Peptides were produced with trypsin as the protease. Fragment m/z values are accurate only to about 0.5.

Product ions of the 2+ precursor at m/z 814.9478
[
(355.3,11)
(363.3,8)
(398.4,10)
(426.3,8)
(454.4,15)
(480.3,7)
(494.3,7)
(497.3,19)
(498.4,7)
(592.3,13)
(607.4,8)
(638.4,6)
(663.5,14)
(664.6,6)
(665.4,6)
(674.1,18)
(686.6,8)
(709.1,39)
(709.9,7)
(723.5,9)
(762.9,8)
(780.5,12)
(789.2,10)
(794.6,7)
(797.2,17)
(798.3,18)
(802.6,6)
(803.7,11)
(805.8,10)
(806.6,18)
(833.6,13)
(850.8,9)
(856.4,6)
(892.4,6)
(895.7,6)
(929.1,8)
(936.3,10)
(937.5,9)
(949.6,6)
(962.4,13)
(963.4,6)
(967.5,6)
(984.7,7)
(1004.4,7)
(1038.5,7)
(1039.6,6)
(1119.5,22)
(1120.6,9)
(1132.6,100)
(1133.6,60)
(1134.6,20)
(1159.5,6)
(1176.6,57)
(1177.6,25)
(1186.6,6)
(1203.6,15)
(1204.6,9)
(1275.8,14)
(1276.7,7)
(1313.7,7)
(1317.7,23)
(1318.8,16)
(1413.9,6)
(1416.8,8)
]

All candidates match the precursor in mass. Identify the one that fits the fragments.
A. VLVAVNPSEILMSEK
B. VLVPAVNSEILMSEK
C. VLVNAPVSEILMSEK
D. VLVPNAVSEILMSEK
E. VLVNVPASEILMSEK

Option: C; peptide: VLVNAPVSEILMSEK. Ion types: b and y; matched: 8 for A, 9 for B, 12 for C, 8 for D and 10 for E.

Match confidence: almost certain
Assignments: 363.3 is y(3) | 494.3 is y(4) | 607.4 is y(5) | 1132.6 is y(10) | 1203.6 is y(11) | 1317.7 is y(12) | 1416.8 is y(13) | 709.1 is y(13)++ | 426.3 is b(4) | 497.3 is b(5) | 780.5 is b(8) | 1186.6 is y(11)-NH3 | 480.3 is b(5)-NH3 | 892.4 is b(9)-NH3 | 398.4 is a(4) | 805.8 is precursor-H2O++ | 498.4 is b(5) isotope | 1133.6 is y(10) isotope | 1204.6 is y(11) isotope | 1318.8 is y(12) isotope